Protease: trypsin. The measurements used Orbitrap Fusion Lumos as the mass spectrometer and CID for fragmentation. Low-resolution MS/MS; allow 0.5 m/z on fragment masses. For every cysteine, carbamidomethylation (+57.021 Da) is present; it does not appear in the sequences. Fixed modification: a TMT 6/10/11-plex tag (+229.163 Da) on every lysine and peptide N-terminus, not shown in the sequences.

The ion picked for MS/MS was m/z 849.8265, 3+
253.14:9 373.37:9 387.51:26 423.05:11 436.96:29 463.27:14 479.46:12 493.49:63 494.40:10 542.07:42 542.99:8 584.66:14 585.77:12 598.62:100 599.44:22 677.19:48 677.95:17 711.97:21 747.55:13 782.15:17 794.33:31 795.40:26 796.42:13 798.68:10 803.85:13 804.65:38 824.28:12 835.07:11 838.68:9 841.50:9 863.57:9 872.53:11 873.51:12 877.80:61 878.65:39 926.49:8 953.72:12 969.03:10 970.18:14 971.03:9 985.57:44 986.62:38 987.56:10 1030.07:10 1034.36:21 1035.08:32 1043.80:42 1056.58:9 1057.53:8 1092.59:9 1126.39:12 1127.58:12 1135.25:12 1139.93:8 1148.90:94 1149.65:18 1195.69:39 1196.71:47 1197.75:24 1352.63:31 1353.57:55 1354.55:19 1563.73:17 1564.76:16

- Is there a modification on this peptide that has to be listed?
  No, there is none to report.

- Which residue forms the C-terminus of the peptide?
  Histidine (H)

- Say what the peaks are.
  y2+ +PH at 253.14 | y4+ +PL at 463.27 | y7+ +PSF at 794.33 | y10+ +ANF at 1126.39 | y12+ +PE at 1352.63 | y12++ at 677.19 | y14++ +PL at 782.15 | y15++ +L at 838.68 | b3++ +KGE at 387.51 | b4+ +V at 872.53 | b4++ at 436.96 | b5+ +L at 985.57 | b5++ at 493.49 | b6++ +P at 542.07 | b7+ +L at 1195.69 | b7++ at 598.62 | b11++ at 803.85 | b12++ +F at 877.80 | b13++ +P at 926.49 | b18++ at 1196.71

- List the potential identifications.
  1. KGEVLPLPEANFPSFPLPH (secure, 99%)